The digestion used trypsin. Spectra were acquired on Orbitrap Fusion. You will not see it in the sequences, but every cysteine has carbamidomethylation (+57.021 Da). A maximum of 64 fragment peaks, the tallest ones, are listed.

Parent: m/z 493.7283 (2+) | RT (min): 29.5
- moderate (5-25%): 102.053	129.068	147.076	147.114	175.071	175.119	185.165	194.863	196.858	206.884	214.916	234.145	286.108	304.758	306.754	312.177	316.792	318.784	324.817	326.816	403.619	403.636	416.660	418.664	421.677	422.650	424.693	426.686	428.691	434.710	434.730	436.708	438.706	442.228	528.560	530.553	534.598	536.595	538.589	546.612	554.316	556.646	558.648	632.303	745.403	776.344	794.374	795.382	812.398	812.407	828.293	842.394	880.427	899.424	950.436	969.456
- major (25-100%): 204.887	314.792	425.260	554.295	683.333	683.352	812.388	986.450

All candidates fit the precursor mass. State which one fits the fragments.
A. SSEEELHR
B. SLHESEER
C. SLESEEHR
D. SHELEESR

(A)
Ion types: b and y; matched: 8 for A, 2 for B, 3 for C and 2 for D.

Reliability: 99%
Ions assigned: a2 (147.076); b2 (175.071); y1 (175.119); b3-H2O (286.108); y2 (312.177); y3 (425.260); y4 (554.295); y5 (683.352); y6-H2O (794.374); y6-H2O isotope (795.382); y6 (812.388); y7 (899.424); precursor (986.450)